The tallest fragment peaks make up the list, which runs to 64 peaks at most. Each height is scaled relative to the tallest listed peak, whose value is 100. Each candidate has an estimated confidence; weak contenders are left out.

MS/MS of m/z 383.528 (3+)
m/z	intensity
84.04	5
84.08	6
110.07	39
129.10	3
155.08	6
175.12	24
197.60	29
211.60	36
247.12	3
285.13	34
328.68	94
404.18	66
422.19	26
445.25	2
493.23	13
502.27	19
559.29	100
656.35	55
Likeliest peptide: HFHAPGGNGVR
Confidence: secure
Lower-ranked matches: none in contention
Molecular formula: C50H73N19O13 | Explained intensity: 92% | Protein: Biotin carboxylase (accC, Q88QD6) | Species: Pseudomonas putida | Measured neutral mass: 1147.562 Da | Residues the ladder does not order: H1-F2, N8-V10
Labelled peaks: 110.07 [immonium H] | 155.08 [int. PG] | 175.12 [y_1] | 211.60 [b_3++] | 247.12 [b_4++] | 285.13 [b_2] | 328.68 [y_7++] | 404.18 [b_3-H2O] | 422.19 [b_3] | 445.25 [y_4] | 493.23 [b_4] | 502.27 [y_5] | 559.29 [y_6] | 656.35 [y_7]

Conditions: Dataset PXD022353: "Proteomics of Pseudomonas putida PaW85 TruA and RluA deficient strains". The sample is from Pseudomonas putida KT2440. Experimental condition: strain: PaW85 (KT2440 isogenic); material: whole cells; genotype: rluA deletion; medium: M9 glucose + casamino acids; time: mid-log phase. The peptides come from proteins digested with trypsin. MS instrument: LTQ Orbitrap XL.